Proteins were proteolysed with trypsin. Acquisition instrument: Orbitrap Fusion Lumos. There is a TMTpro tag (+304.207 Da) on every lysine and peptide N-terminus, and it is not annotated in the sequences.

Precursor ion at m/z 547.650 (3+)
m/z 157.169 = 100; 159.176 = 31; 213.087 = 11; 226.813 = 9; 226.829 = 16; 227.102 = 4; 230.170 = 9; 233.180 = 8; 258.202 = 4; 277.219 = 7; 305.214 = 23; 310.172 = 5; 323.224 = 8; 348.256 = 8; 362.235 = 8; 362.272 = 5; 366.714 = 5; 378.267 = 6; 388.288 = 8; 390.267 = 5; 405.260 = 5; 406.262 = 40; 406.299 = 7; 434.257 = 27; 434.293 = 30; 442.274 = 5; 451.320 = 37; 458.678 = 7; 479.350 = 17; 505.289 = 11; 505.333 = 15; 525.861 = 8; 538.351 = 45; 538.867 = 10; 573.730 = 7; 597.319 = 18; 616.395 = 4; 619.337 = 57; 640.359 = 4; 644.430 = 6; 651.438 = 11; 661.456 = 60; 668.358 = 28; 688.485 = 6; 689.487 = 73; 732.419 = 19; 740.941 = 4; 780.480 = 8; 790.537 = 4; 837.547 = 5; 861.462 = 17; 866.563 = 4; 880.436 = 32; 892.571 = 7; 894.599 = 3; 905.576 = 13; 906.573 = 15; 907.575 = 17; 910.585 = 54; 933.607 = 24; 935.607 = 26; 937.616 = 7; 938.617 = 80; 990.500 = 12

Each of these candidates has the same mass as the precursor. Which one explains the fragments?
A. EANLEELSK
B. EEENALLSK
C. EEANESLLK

Option A, EANLEELSK. Matched b and y fragment ions: 10 for A, 5 for B and 2 for C.

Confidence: 99%
Explained peaks: 619.34 b(3) | 538.35 y(2) | 406.26 a(1) | 451.32 y(1) | 434.29 y(1)-NH3 | 434.26 b(1) | 305.21 cleaved tag | 732.42 b(4) | 861.46 b(5) | 990.50 b(6) | 505.29 b(2) | 651.44 y(3) | 780.48 y(4)